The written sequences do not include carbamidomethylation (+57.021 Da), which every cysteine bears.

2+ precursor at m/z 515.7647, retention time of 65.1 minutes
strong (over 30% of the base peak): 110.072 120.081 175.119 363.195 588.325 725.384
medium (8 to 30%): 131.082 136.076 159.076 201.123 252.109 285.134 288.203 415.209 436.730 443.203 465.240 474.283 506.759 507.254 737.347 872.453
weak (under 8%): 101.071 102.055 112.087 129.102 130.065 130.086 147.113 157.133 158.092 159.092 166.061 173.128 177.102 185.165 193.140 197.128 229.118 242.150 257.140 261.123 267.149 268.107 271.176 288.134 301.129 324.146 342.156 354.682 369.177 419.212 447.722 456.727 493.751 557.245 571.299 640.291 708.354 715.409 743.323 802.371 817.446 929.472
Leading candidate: TGFHNWIR (high)
Molecular formula: C48H67N15O11 | Theoretical neutral mass: 1029.5144 Da | Mass error: +0.4 ppm | Source protein: Uridylate-specific endoribonuclease (ENDOU, P21128) | Position in protein: 297-304 | Precursor neutral mass: 1029.515 Da
Fragment matches: 175.12 is y1; 288.20 is y2; 474.28 is y3; 588.33 is y4; 725.38 is y5; 363.20 is y5 2+; 872.45 is y6; 436.73 is y6 2+; 929.47 is y7; 465.24 is y7 2+; 159.08 is b2; 443.20 is b4; 557.25 is b5; 743.32 is b6; 158.09 is y1-NH3; 271.18 is y2-NH3; 571.30 is y4-NH3; 708.35 is y5-NH3; 354.68 is y5-NH3 2+; 456.73 is y7-NH3 2+; 288.13 is b3-H2O; 131.08 is a2; 415.21 is a4; 506.76 is p-H2O 2+; 507.25 is p-NH3 2+; 252.11 is int. HN; 257.14 is int. FH-CO; 285.13 is int. FH; 301.13 is int. NW; 342.16 is int. GFH; 110.07 is imm. H; 112.09 is imm. R-NH3; 120.08 is imm. F; 159.09 is imm. W

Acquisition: The material is from Homo sapiens. Recorded for this sample: material: saliva; clinical group: healthy; fraction: 3. Fragment ions were generated by HCD.